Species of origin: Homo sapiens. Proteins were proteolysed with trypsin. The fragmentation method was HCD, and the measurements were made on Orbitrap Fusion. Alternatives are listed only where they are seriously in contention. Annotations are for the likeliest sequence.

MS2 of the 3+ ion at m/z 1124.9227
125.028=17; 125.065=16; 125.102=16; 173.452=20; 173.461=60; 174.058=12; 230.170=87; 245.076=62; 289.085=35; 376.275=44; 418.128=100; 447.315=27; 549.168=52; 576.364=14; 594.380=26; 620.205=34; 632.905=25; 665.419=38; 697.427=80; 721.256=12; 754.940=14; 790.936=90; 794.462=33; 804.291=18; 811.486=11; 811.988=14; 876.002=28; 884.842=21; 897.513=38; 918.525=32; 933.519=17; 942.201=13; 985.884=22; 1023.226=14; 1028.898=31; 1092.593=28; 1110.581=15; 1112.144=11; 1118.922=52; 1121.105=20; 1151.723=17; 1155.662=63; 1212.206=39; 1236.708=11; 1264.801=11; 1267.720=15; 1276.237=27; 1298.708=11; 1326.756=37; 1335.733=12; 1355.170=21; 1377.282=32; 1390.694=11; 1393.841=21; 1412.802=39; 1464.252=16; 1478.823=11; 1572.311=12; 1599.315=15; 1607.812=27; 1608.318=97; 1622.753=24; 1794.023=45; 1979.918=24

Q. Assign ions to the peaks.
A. 376.275 -> y1, 447.315 -> y2, 594.380 -> y3, 665.419 -> y4, 794.462 -> y5, 1151.723 -> y6, 576.364 -> y6++, 1264.801 -> y7, 632.905 -> y7++, 1393.841 -> y8, 697.427 -> y8++, 754.940 -> y9++, 811.486 -> y10++, 876.002 -> y11++, 933.519 -> y12++, 1112.144 -> y13++, 1155.662 -> y14++, 1212.206 -> y15++, 1276.237 -> y16++, 1326.756 -> y17++, 1377.282 -> y18++, 1412.802 -> y19++, 985.884 -> y20+++, 1028.898 -> y21+++, 174.058 -> b1, 289.085 -> b2, 418.128 -> b3, 549.168 -> b4, 620.205 -> b5, 721.256 -> b6, 1622.753 -> b12, 1979.918 -> b15, 1267.720 -> y16-NH3++, 804.291 -> b7-H2O, 1118.922 -> precursor-H2O+++, 245.076 -> internal DE, 230.170 -> intact tag, 811.988 -> y10++ isotope

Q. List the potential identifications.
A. {"[Acetyl]-MDEMATTQISK[TMT6plex]DELDELK[TMT6plex]EAFAK[TMT6plex]": 0.99}